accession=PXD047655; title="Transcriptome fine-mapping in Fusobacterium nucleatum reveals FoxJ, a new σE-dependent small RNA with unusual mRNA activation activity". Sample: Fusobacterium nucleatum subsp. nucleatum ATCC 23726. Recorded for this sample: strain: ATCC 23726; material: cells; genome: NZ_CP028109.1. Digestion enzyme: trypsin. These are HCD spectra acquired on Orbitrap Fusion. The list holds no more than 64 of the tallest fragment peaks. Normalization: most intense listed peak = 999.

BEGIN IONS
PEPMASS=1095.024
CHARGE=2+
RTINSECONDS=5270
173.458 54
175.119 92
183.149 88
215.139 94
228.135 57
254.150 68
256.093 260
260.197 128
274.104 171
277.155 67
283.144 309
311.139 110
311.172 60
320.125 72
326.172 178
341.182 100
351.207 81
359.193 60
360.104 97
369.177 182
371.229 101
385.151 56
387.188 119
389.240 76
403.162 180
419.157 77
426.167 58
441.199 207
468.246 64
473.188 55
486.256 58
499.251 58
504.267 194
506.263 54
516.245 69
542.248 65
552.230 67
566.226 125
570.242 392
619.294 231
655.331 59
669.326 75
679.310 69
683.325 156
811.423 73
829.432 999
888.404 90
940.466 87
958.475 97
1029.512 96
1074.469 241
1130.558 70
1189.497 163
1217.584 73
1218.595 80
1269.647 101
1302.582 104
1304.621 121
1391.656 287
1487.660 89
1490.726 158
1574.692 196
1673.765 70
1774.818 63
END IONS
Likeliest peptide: STNLTVSGQLNGETYC(cam)AAFR
Assignment confidence: 0.60
Assigned peaks: y1 (175.119); b5-H2O (499.251); y7 (888.404); y9 (1074.469)